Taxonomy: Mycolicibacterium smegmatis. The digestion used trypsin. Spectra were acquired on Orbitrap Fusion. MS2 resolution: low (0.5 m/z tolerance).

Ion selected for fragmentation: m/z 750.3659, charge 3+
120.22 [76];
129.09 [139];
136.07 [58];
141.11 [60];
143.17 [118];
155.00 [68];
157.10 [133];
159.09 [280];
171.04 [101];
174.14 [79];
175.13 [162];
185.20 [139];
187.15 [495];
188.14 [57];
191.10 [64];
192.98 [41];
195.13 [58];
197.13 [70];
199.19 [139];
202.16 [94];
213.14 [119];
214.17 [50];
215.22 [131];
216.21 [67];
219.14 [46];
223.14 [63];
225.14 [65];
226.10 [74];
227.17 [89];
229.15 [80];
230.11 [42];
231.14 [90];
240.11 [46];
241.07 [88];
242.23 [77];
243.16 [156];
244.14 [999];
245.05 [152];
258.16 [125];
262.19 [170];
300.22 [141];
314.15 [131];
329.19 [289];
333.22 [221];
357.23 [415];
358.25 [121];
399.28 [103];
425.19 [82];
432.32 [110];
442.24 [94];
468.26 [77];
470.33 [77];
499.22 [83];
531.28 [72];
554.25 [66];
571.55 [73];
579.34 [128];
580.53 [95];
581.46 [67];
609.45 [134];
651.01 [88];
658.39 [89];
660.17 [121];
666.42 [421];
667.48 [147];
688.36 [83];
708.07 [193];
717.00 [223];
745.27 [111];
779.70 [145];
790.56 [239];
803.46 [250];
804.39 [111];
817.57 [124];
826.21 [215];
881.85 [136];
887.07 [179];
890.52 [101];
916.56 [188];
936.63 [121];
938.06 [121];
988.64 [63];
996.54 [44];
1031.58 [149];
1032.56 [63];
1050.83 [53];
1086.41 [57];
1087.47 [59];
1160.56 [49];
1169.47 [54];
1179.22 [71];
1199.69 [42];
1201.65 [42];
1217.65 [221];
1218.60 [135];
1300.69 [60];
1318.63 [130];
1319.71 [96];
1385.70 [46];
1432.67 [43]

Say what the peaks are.
y1 at 175.13; y2 at 262.19; y3 at 333.22; y4 at 432.32; y5 at 579.34; y6 at 666.42; y7 at 803.46; y8 at 916.56; y9 at 1031.58; y10 at 1160.56; y11 at 1217.65; y11 2+ at 609.45; y12 at 1318.63; y12 2+ at 660.17; y13 at 1432.67; y13 2+ at 717.00; y14 2+ at 790.56; y15 2+ at 826.21; y16 2+ at 890.52; b2 at 187.15; b3 at 244.14; b4 at 357.23; b5 at 470.33; y11-H2O at 1199.69; y12-H2O at 1300.69; y12-H2O 2+ at 651.01; y13-H2O 2+ at 708.07; y17-H2O 2+ at 938.06; b3-H2O at 226.10; b13-H2O 2+ at 658.39; a2 at 159.09; a4 at 329.19; F immonium at 120.22; b4 isotope at 358.25; y7 isotope at 804.39; y12 isotope at 1319.71

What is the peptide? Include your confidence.
DAGLIEAFNTGEDLHSFVASR, 99%